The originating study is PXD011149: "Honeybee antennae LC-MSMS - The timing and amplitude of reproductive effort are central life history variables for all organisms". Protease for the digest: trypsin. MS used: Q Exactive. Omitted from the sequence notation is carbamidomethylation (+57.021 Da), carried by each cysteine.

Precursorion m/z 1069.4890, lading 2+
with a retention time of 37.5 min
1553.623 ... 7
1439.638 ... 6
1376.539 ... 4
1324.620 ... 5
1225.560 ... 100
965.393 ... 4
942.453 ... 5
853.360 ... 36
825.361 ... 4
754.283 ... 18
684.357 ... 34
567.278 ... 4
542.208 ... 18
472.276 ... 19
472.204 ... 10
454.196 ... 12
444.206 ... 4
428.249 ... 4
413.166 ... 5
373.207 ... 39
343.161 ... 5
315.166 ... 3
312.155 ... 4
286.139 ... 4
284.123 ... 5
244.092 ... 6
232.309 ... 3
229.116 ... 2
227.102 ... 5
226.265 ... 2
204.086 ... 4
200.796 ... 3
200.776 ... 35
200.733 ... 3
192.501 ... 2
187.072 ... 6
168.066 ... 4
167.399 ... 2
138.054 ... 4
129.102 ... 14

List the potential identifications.
GEGVEINDVPGEEEPDVPEK [almost certain]

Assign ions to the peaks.
373.207: y3
472.276: y4
684.357: y6
942.453: y8
1225.560: y11
1324.620: y12
1439.638: y13
187.072: b2
244.092: b3
343.161: b4
472.204: b5
129.102: y1-H2O
454.196: b5-H2O
567.278: b6-H2O
315.166: a4
444.206: a5
227.102: int(EP)
284.123: int(PGE)
286.139: int(EGV)
312.155: int(DVP)
413.166: int(PGEE)
542.208: int(PGEEE)

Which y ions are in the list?
y3, y4, y6, y8, y11, y12 and y13.

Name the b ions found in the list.
b2, b3, b4 and b5.

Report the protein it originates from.
Pre-mRNA-splicing factor SPF27 (408527, A0A7M7GR33), residues 208 to 227.

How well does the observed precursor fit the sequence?
Referenced to the computed m/z of 1069.4922, the error is -3.0 ppm.